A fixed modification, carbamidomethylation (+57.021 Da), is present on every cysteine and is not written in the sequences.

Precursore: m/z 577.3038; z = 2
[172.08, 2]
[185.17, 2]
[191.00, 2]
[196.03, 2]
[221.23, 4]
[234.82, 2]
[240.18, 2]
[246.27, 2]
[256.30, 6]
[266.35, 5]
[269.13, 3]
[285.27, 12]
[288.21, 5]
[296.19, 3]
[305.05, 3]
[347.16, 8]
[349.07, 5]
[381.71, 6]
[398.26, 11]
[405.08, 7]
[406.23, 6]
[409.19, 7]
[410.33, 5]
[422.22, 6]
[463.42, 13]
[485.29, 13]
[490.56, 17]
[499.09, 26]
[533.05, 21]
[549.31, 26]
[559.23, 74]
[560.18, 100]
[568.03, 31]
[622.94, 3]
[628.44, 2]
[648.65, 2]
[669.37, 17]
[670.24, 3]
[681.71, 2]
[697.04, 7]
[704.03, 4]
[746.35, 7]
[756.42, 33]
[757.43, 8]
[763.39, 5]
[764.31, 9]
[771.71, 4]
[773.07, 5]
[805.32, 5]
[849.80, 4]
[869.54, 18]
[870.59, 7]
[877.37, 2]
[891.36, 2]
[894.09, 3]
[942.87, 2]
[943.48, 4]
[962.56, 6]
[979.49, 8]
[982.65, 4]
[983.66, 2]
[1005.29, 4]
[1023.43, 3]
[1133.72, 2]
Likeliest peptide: GNILSYW(+31.99)IR (high, 90%)
Modified residues: dioxidation on W7
Calculated mass: 1152.5928 Da
Mass error: +0.3 ppm
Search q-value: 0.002
Source protein: Transmembrane protein 126A (TMEM126A, Q9H061)
Protein positions: 142-150
Neutral mass: 1152.593 Da
Ion assignments:
m/z 172.08: b2
m/z 285.27: b3
m/z 288.21: y2
m/z 398.26: b4
m/z 485.29: b5
m/z 568.03: parent-H2O 2+
m/z 669.37: y4
m/z 670.24: y4 isotope
m/z 756.42: y5
m/z 757.43: y5 isotope
m/z 869.54: y6
m/z 870.59: y6 isotope
m/z 962.56: b8-NH3
m/z 979.49: b8
m/z 982.65: y7
m/z 983.66: y7 isotope

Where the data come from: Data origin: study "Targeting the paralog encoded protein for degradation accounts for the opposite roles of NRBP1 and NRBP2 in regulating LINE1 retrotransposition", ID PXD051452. The sample analysed here came from Homo sapiens. Conditions of this sample: strain: MCF-7; material: cells; extract: immunoprecipitate, in-gel trypsin digest. Digest: trypsin. Low-resolution MS/MS; allow 0.5 m/z on fragment masses.